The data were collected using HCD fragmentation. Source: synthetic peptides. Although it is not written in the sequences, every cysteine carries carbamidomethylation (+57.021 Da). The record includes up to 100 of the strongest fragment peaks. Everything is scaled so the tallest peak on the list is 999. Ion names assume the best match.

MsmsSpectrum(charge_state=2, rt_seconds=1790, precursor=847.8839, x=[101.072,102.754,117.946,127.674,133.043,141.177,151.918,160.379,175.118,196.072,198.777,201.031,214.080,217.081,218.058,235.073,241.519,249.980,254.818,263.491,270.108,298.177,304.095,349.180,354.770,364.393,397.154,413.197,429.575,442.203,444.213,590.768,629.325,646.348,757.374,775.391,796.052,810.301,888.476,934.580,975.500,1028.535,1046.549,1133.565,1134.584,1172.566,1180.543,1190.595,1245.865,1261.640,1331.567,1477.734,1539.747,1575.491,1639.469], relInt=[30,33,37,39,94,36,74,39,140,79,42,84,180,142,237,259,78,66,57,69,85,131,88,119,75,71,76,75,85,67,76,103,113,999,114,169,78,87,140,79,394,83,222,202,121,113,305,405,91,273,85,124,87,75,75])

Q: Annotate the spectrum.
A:
m/z 133.043: imm. C(cam)
m/z 175.118: y1
m/z 217.081: int SE
m/z 218.058: b2
m/z 298.177: int PLS
m/z 349.180: y3
m/z 629.325: y6-NH3
m/z 646.348: y6
m/z 757.374: y7-H2O
m/z 775.391: y7
m/z 888.476: y8
m/z 975.500: y9
m/z 1028.535: y10-H2O
m/z 1046.549: y10
m/z 1133.565: y11
m/z 1172.566: y12-H2O
m/z 1190.595: y12
m/z 1261.640: y13

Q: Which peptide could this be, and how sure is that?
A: GCSEAGSASLEPLSSSR
ID confidence: 99%
Competing matches: none

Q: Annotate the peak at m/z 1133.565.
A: Ion: y11. m/z: 1133.565. Corresponds to the last 11 residues (SASLEPLSSSR), charge 1+.

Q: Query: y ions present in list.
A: y1, y3, y6, y7, y8, y9, y10, y11, y12 and y13.